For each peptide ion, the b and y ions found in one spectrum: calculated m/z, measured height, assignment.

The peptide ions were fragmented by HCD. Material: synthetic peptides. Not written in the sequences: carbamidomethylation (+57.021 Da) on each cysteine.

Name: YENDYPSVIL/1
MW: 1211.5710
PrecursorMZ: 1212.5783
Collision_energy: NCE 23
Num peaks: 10
407.156 1 b3
522.183 6 b4
528.339 100 y5
685.246 25 b5
691.403 8 y6
782.299 3 b6
869.331 5 b7
920.472 4 y8
968.400 42 b8
1081.484 48 b9

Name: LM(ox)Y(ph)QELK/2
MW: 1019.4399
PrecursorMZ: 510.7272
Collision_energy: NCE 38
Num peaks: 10
147.113 90 y1
260.197 67 y2
261.127 23 b2
389.239 28 y3
454.185 6 y6^2
504.156 19 b3
517.298 18 y4
632.215 11 b4
760.328 100 y5
907.363 50 y6

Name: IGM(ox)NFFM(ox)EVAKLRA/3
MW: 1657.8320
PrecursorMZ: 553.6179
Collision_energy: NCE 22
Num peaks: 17
171.113 12 b2
279.690 1 y5^2
318.148 8 b3
329.224 2 y6^2
359.240 2 y3
393.745 2 y7^2
432.191 5 b4
467.263 7 y8^2
540.797 39 y9^2
558.372 7 y5
579.260 5 b5
614.331 18 y10^2
657.441 2 y6
671.353 46 y11^2
744.871 26 y12^2
773.381 100 y13^2
1002.406 2 b8

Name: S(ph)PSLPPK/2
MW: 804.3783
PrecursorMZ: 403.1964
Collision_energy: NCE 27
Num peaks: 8
147.113 33 y1
244.166 43 y2
265.058 6 b2
319.697 21 y6^2
341.218 100 y3
454.302 20 y4
541.334 11 y5
638.387 9 y6

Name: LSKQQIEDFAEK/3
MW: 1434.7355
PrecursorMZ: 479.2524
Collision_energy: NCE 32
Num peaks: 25
147.113 30 y1
201.123 13 b2
229.142 1 b4^2
247.634 2 y4^2
276.155 30 y2
293.171 8 b5^2
329.218 3 b3
347.193 39 y3
349.713 2 b6^2
426.211 2 y7^2
457.277 19 b4
471.748 2 b8^2
494.261 58 y4
554.269 4 y9^2
585.336 45 b5
609.288 66 y5
618.317 34 y10^2
645.322 2 b11^2
661.833 99 y11^2
698.420 5 b6
738.330 100 y6
851.415 39 y7
942.489 2 b8
979.473 29 y8
1107.532 30 y9